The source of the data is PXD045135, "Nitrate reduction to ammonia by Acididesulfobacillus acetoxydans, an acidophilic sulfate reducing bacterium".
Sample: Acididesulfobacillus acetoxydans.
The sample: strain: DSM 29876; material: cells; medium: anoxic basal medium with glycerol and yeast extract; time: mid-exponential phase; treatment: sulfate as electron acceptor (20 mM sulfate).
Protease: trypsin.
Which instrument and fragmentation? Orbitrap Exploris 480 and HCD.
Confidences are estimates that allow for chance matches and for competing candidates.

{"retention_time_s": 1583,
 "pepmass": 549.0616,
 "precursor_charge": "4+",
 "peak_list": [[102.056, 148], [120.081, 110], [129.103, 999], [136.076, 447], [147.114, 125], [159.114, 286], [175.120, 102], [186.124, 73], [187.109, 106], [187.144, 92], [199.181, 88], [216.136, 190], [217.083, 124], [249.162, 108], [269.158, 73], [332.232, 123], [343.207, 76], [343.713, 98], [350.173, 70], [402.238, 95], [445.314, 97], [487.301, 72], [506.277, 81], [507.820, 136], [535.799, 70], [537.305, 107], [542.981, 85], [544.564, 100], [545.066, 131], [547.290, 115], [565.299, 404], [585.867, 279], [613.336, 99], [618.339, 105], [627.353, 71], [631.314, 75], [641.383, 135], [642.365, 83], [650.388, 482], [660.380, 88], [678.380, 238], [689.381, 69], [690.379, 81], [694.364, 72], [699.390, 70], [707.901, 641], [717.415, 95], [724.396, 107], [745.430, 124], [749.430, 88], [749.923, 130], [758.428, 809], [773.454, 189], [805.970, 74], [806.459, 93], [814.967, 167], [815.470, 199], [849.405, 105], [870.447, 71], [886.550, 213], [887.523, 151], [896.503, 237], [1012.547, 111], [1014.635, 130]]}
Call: SKSVYLTDEGVKLAEQLGKK
Chance of being right: 0.99
PTMs: none
Matched intensity: 75%
Cleavages seen: 13 of 19
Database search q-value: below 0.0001
Protein match: Winged helix-turn-helix DNA-binding domain protein (DEACI_0401, A0A8S0W1V4)
Residues: 55-74
Organism: Acididesulfobacillus acetoxydans
Observed mass: 2192.217 Da
Labelled peaks: 102.056 Imm-E; 129.103 y1-H2O; 136.076 Imm-Y; 147.114 y1; 159.114 SV-CO internal; 186.124 GK internal; 187.109 SV internal; 216.136 b2; 217.083 TD internal; 332.232 y3; 350.173 SVY internal; 402.238 b4; 445.314 y4; 507.820 y9++; 537.305 a5; 544.564 prec-H2O++++; 547.290 b5-H2O; 565.299 b5; 585.867 y11++; 641.383 y12-H2O++; 650.388 y12++; 660.380 b6-H2O; 678.380 b6; 699.390 y13-NH3++; 707.901 y13++; 749.430 y14-H2O++; 749.923 y14-NH3++; 758.428 y14++; 773.454 y7; 805.970 y15-H2O++; 806.459 y15-NH3++; 814.967 y15++; 815.470 y15++ isotope; 886.550 y8; 896.503 y16++; 1014.635 y9